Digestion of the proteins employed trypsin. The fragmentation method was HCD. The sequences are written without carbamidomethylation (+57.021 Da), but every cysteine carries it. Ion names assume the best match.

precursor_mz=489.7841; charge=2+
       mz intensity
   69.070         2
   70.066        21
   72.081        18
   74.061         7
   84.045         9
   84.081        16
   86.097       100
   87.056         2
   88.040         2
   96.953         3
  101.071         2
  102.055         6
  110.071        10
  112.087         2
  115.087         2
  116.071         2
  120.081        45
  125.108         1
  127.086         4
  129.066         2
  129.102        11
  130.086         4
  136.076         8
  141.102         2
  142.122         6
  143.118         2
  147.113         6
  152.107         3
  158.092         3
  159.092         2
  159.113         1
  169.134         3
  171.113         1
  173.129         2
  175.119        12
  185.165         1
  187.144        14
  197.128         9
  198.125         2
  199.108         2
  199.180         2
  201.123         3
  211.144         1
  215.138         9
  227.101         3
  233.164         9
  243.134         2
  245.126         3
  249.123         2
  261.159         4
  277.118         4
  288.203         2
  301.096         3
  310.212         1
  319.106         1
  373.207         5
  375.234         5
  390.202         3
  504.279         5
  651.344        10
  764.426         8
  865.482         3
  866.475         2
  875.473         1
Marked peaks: 74.061 is imm(T), 84.045 is imm(E-H2O), 86.097 is imm(L/I), 102.055 is imm(E), 112.087 is imm(R-NH3), 120.081 is imm(F), 158.092 is y1-NH3, 173.129 is IS-CO internal, 175.119 is y1, 187.144 is a2, 197.128 is b2-H2O, 201.123 is IS internal, 215.138 is b2, 233.164 is LF-CO internal, 243.134 is EI internal, 245.126 is y2-NH3, 249.123 is FE-CO internal, 261.159 is LF internal, 277.118 is FE internal, 310.212 is b3-H2O, 375.234 is y3, 390.202 is LFE internal, 504.279 is y4, 651.344 is y5, 764.426 is y6, 865.482 is y7
Proposed peptide: LTLFEISR
How sure: 99%
Elemental formula: C45H75N11O13
Error: -1.0 ppm
Bond coverage: 6 of 7
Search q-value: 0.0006
Measured neutral mass: 977.554 Da